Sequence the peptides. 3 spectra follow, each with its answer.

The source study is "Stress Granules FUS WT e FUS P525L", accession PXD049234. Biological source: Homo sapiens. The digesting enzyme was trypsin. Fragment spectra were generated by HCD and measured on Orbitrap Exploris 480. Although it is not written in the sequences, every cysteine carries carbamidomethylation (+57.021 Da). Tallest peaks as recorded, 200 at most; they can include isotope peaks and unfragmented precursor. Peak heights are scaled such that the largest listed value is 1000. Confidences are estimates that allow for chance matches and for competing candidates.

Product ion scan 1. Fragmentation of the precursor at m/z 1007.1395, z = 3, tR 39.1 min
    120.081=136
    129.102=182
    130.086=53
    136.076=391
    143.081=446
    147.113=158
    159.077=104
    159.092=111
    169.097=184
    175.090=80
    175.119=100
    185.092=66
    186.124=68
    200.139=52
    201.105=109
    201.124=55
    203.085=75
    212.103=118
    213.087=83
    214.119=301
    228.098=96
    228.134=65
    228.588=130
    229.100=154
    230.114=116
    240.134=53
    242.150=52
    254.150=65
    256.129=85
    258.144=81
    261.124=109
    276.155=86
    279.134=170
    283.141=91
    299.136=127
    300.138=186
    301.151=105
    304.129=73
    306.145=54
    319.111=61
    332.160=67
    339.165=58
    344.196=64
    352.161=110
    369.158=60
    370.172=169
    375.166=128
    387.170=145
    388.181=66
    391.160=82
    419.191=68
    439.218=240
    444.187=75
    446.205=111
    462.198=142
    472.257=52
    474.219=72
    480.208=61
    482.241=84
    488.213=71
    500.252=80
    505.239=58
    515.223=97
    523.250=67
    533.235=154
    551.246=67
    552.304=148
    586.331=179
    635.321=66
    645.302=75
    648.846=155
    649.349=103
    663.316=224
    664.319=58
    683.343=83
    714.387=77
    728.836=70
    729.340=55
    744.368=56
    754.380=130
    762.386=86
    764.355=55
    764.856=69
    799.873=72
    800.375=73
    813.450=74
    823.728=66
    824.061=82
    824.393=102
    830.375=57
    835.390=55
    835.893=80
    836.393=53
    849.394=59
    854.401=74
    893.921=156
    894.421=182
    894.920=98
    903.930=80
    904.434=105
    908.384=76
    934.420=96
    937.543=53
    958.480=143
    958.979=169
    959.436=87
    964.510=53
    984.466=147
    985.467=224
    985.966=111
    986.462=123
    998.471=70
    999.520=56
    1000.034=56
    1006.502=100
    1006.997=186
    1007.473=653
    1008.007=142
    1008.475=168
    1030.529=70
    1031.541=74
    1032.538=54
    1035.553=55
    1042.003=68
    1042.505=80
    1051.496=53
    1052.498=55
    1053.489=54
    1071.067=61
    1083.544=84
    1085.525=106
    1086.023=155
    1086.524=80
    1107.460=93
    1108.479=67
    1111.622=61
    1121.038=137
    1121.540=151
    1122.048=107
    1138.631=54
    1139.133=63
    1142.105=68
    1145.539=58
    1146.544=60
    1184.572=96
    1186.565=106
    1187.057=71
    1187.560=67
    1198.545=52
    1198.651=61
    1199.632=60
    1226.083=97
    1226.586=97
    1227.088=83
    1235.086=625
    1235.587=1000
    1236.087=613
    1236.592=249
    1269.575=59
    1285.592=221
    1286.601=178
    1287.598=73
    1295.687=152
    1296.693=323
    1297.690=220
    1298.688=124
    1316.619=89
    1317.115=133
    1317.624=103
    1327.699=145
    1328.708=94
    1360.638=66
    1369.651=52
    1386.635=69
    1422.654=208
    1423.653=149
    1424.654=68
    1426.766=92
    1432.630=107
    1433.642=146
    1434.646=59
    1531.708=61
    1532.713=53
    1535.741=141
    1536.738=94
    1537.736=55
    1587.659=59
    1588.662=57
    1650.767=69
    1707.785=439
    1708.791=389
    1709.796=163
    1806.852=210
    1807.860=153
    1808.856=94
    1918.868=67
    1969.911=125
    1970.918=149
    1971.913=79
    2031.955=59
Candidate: AAASSYPMASLYVGDLHSDVTEAMLYEK
Confidence: 99%
Formula: C133H203N31O45S2; Theoretical neutral mass: 3018.3991 Da; Intensity explained: 55%; Backbone bonds with an ion: 24 of 27; Protein match: Polyadenylate-binding protein 4 (PABPC4, Q13310); Location: 3-30; Organism: Homo sapiens
What each peak is:
  129.102 y_1-H2O
  130.086 y_1-NH3
  136.076 imm Y
  143.081 b_2
  147.113 y_1
  159.077 AS internal
  175.090 MA-CO internal
  186.124 a_3
  201.105 PM-CO internal
  201.124 SL internal
  203.085 MA internal
  212.103 AAS-H2O internal
  214.119 b_3
  229.100 PM internal
  230.114 AAS internal
  258.144 y_2-H2O
  261.124 YP internal
  276.155 y_2
  283.141 b_4-H2O
  300.138 PMA internal
  301.151 b_4
  370.172 b_5-H2O
  387.170 PMAS internal
  388.181 b_5
  439.218 y_3
  500.252 PMASL internal
  523.250 a_6
  533.235 b_6-H2O
  551.246 b_6
  552.304 y_4
  663.316 PMASLY internal
  664.319 PMASLY internal M+1
  683.343 y_5
  754.380 y_6
  854.401 y_15++
  903.930 y_16++
  904.434 y_16++ M+1
  984.466 y_8
  985.467 y_17++
  985.966 y_17++ M+1
  986.462 y_17++ M+2
  1042.003 y_18++
  1042.505 y_18++ M+1
  1083.544 y_9
  1085.525 y_19++
  1086.023 y_19++ M+1
  1086.524 y_19++ M+2
  1121.038 y_20++
  1121.540 y_20++ M+1
  1122.048 y_20++ M+2
  1186.565 y_21++
  1187.057 y_21++ M+1
  1187.560 y_21++ M+2
  1226.083 y_22-H2O++
  1226.586 y_22-H2O++ M+1
  1227.088 y_22-H2O++ M+2
  1235.086 y_22++
  1235.587 y_22++ M+1
  1236.087 y_22++ M+2
  1236.592 y_22++ M+3
  1285.592 y_11
  1286.601 y_11 M+1
  1287.598 y_11 M+2
  1316.619 y_23++
  1317.115 y_23++ M+1
  1317.624 y_23++ M+2
  1369.651 b_14
  1422.654 y_12
  1423.653 y_12 M+1
  1424.654 y_12 M+2
  1535.741 y_13
  1536.738 y_13 M+1
  1537.736 y_13 M+2
  1650.767 y_14
  1707.785 y_15
  1708.791 y_15 M+1
  1709.796 y_15 M+2
  1806.852 y_16
  1807.860 y_16 M+1
  1808.856 y_16 M+2
  1918.868 b_19-H2O
  1969.911 y_17
  1970.918 y_17 M+1
  1971.913 y_17 M+2

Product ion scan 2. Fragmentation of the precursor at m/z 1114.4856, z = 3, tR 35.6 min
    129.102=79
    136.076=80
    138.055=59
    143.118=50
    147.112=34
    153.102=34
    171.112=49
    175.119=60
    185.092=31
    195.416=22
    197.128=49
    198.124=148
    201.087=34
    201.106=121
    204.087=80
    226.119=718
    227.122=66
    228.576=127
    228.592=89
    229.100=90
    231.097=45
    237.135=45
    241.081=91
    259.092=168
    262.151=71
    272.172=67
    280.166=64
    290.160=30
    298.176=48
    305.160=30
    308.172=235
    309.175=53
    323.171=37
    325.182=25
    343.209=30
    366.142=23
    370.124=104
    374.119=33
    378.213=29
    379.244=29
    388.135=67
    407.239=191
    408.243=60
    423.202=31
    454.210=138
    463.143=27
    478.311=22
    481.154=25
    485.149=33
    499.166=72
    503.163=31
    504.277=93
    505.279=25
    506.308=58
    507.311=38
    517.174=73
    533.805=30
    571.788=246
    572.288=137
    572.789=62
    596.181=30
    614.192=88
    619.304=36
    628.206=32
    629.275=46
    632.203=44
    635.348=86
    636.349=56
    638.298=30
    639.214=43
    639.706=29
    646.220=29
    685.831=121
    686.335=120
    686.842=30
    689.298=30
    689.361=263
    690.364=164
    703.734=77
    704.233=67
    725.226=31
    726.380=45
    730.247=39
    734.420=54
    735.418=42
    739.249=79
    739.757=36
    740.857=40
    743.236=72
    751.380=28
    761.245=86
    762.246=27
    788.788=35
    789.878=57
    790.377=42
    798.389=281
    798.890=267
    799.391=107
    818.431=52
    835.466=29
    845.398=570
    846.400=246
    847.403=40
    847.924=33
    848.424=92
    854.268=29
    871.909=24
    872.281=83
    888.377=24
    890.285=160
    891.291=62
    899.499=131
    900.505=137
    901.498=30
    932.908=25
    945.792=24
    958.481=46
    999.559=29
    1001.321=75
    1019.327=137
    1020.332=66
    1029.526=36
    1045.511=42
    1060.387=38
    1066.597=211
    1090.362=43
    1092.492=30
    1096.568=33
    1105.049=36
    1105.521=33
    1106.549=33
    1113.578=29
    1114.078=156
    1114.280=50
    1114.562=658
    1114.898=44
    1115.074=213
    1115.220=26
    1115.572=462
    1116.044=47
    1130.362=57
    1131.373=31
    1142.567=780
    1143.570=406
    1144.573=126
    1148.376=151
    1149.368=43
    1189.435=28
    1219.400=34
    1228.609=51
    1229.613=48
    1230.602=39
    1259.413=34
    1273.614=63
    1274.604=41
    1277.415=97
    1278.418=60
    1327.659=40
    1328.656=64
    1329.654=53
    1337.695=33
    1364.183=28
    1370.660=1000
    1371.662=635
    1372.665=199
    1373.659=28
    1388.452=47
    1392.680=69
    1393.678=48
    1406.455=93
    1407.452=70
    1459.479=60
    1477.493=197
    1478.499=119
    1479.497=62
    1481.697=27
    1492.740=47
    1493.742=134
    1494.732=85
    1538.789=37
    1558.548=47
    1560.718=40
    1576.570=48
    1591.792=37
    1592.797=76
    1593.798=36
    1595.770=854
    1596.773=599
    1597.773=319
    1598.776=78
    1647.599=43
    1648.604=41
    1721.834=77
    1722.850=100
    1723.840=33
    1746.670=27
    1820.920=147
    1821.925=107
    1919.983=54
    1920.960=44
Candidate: EEEDEEEEEEEAVAVPQPMPSIPEDLESR
Confidence: 95%
Formula: C138H213N33O61S; Theoretical neutral mass: 3340.4300 Da; Intensity explained: 62%; Backbone bonds with an ion: 24 of 28; Protein match: Golgin subfamily A member 2 (GOLGA2, Q08379); Location: 705-733; Organism: Homo sapiens
What each peak is:
  143.118 AV-CO internal
  171.112 AV internal
  175.119 y_1
  185.092 PS internal
  197.128 VP internal
  198.124 PQ-CO internal
  201.087 EA internal
  201.106 PM-CO internal
  226.119 PQ internal
  227.122 PQ internal M+1
  229.100 PM internal
  231.097 a_2
  241.081 b_2-H2O
  259.092 b_2
  262.151 y_2
  280.166 PSI-H2O internal
  298.176 PSI internal
  323.171 PQP internal
  370.124 b_3-H2O
  374.119 EED internal
  388.135 b_3
  423.202 y_7++
  454.210 PQPM internal
  485.149 b_4-H2O
  503.163 b_4
  504.277 y_4
  505.279 y_4 M+1
  517.174 EEEE internal
  571.788 y_10++
  572.288 y_10++ M+1
  572.789 y_10++ M+2
  614.192 b_5-H2O
  619.304 y_5
  632.203 b_5
  638.298 PQPMPS internal
  685.831 y_12++
  686.335 y_12++ M+1
  686.842 y_12++ M+2
  740.857 y_13-H2O++
  743.236 b_6-H2O
  761.245 b_6
  762.246 b_6 M+1
  789.878 y_14-NH3++
  790.377 y_14-NH3++ M+1
  798.389 y_14++
  798.890 y_14++ M+1
  799.391 y_14++ M+2
  845.398 y_7
  846.400 y_7 M+1
  847.403 y_7 M+2
  847.924 y_15++
  872.281 b_7-H2O
  890.285 b_7
  891.291 b_7 M+1
  958.481 y_8
  1001.321 b_8-H2O
  1019.327 b_8
  1020.332 b_8 M+1
  1045.511 y_9
  1130.362 b_9-H2O
  1131.373 b_9-H2O M+1
  1142.567 y_10
  1143.570 y_10 M+1
  1144.573 y_10 M+2
  1148.376 b_9
  1259.413 b_10-H2O
  1273.614 y_11
  1277.415 b_10
  1278.418 b_10 M+1
  1370.660 y_12
  1371.662 y_12 M+1
  1372.665 y_12 M+2
  1373.659 y_12 M+3
  1388.452 b_11-H2O
  1406.455 b_11
  1407.452 b_11 M+1
  1459.479 b_12-H2O
  1477.493 b_12
  1478.499 b_12 M+1
  1479.497 b_12 M+2
  1481.697 y_13-NH3
  1558.548 b_13-H2O
  1576.570 b_13
  1595.770 y_14
  1596.773 y_14 M+1
  1597.773 y_14 M+2
  1598.776 y_14 M+3
  1647.599 b_14
  1648.604 b_14 M+1
  1746.670 b_15

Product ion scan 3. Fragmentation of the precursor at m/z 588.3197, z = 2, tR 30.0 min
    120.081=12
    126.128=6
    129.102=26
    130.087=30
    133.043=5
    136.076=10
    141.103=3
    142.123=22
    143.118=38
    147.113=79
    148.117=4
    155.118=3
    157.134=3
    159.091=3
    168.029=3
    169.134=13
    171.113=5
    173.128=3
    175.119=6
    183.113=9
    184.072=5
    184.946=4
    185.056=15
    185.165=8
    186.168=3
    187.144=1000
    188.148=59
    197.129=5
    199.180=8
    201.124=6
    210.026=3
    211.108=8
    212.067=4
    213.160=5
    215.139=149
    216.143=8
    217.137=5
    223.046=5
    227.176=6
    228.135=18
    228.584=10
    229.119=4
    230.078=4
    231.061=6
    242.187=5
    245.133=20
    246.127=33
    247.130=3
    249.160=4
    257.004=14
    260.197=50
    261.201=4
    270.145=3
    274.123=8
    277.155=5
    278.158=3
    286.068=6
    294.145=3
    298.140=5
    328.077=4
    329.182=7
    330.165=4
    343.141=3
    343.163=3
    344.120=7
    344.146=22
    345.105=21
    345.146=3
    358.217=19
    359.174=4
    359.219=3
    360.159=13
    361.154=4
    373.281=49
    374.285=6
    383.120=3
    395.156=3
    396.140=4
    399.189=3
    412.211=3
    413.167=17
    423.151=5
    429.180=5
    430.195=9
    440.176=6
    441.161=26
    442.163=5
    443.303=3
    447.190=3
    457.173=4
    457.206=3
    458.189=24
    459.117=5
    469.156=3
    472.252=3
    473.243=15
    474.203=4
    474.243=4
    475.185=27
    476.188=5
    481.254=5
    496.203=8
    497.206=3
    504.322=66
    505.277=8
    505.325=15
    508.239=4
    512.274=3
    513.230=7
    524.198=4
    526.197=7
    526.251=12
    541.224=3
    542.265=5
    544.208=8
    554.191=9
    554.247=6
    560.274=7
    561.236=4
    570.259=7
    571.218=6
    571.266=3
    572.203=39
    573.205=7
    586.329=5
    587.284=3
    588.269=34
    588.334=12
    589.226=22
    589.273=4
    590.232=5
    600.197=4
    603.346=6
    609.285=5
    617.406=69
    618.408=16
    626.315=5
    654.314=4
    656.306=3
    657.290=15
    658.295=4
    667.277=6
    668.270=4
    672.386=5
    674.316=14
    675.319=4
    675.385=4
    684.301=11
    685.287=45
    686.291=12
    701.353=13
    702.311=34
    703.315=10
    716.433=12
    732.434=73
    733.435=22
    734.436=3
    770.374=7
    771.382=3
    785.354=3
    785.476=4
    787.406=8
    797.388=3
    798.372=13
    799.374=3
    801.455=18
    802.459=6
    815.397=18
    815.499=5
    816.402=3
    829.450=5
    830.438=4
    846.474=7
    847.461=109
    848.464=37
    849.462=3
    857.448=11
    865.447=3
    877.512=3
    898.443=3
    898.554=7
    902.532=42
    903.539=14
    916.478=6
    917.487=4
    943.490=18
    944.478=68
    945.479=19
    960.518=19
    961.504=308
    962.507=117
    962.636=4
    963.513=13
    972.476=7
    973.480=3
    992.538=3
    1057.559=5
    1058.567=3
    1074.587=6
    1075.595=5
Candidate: TLNN[+0.9840]DIMLIK
Confidence: 98%
Formula: C51H90N12O17S; Theoretical neutral mass: 1174.6268 Da; Intensity explained: 71%; Backbone bonds with an ion: 9 of 9
What each peak is:
  129.102 y_1-H2O
  130.087 y_1-NH3
  147.113 y_1
  148.117 y_1 M+1
  187.144 a_2
  188.148 a_2 M+1
  197.129 b_2-H2O
  199.180 LI-CO internal
  201.124 DI-CO internal
  215.139 b_2
  216.143 b_2 M+1
  217.137 IM-CO internal
  227.176 LI internal
  228.135 LN internal
  229.119 DI internal
  230.078 NN[+0.9840] internal
  231.061 N[+0.9840]D internal
  242.187 y_2-H2O
  245.133 IM internal
  260.197 y_2
  261.201 y_2 M+1
  329.182 b_3
  343.163 LNN[+0.9840] internal
  344.146 N[+0.9840]DI internal
  345.105 NN[+0.9840]D internal
  345.146 N[+0.9840]DI internal M+1
  358.217 IML internal
  359.219 IML internal M+1
  360.159 DIM internal
  373.281 y_3
  374.285 y_3 M+1
  458.189 LNN[+0.9840]D internal
  472.252 y_8-H2O++
  473.243 DIML internal
  474.243 DIML internal M+1
  475.185 N[+0.9840]DIM internal
  476.188 N[+0.9840]DIM internal M+1
  481.254 y_8++
  504.322 y_4
  505.325 y_4 M+1
  541.224 b_5-H2O
  617.406 y_5
  618.408 y_5 M+1
  654.314 b_6-H2O
  732.434 y_6
  733.435 y_6 M+1
  734.436 y_6 M+2
  785.354 b_7-H2O
  829.450 y_7-H2O
  830.438 y_7-NH3
  847.461 y_7
  848.464 y_7 M+1
  849.462 y_7 M+2
  898.443 b_8-H2O
  943.490 y_8-H2O
  944.478 y_8-NH3
  945.479 y_8-NH3 M+1
  961.504 y_8
  962.507 y_8 M+1
  963.513 y_8 M+2
  1057.559 y_9-NH3
  1058.567 y_9-NH3 M+1
  1074.587 y_9
  1075.595 y_9 M+1